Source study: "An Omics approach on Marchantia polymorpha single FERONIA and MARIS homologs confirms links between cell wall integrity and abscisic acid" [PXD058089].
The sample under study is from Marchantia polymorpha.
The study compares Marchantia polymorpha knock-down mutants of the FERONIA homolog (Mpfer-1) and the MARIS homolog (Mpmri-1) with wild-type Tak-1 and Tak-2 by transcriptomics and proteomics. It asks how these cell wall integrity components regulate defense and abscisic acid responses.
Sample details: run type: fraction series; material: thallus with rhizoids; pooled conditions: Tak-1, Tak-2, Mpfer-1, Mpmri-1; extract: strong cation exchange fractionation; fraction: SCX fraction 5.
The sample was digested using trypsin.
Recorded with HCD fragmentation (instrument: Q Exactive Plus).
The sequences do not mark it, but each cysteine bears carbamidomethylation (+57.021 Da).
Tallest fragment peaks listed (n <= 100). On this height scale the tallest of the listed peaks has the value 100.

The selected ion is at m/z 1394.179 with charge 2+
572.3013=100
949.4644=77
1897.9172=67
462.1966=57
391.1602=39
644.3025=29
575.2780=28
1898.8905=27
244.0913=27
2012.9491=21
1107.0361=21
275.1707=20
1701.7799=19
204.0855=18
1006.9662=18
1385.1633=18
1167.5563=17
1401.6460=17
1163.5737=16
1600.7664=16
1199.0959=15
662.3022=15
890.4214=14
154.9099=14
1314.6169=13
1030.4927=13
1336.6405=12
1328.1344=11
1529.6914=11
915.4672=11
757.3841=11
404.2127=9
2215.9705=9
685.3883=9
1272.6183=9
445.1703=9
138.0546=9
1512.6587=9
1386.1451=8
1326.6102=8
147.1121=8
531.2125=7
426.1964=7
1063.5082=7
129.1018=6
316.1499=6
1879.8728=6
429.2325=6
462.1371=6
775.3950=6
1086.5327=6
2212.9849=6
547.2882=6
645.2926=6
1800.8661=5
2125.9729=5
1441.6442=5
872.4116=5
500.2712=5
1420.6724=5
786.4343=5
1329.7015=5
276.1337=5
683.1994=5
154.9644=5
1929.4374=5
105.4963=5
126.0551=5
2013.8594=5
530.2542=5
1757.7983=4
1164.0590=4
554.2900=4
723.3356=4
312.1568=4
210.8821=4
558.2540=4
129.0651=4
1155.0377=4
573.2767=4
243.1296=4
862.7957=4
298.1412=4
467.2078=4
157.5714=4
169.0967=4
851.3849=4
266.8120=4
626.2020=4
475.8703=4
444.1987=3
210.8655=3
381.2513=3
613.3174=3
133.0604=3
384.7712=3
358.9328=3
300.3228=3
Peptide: DQFALSLDPVTAQSFHDETLPAEGAK, 0.99
PTMs: none
Chemical formula: C123H187N31O43
Bond coverage: 23 of 25
Neutral mass: 2786.343 Da
Order not fixed by the main ion series: P21-A22, G24-A25
Peaks accounted for:
  129.0651 internal-GA
  129.1018 y1-H2O
  147.1121 y1
  169.0967 internal-PA
  244.0913 b2
  275.1707 y3
  276.1337 internal-QF
  316.1499 internal-SLD
  391.1602 b3
  404.2127 y4
  426.1964 internal-PAEGA
  429.2325 internal-LSLD
  445.1703 b4-NH3
  462.1966 b4
  547.2882 a5
  554.2900 y6-H2O
  558.2540 b5-NH3
  572.3013 y6
  575.2780 b5
  644.3025 b6-H2O
  645.2926 b6-NH3
  662.3022 b6
  685.3883 y7
  757.3841 b7-H2O
  775.3950 b7
  786.4343 y8
  872.4116 b8-H2O
  890.4214 b8
  915.4672 y9
  949.4644 y18++
  1006.9662 y19++
  1030.4927 y10
  1063.5082 y20++
  1086.5327 b10
  1107.0361 y21++
  1163.5737 y22++
  1167.5563 y11
  1199.0959 y23++
  1272.6183 y24++
  1314.6169 y12
  1328.1344 y25-NH3++
  1336.6405 y25++
  1385.1633 parent-H2O++
  1401.6460 y13
  1512.6587 y14-NH3
  1529.6914 y14
  1600.7664 y15
  1701.7799 y16
  1800.8661 y17
  1879.8728 y18-H2O
  1897.9172 y18
  2012.9491 y19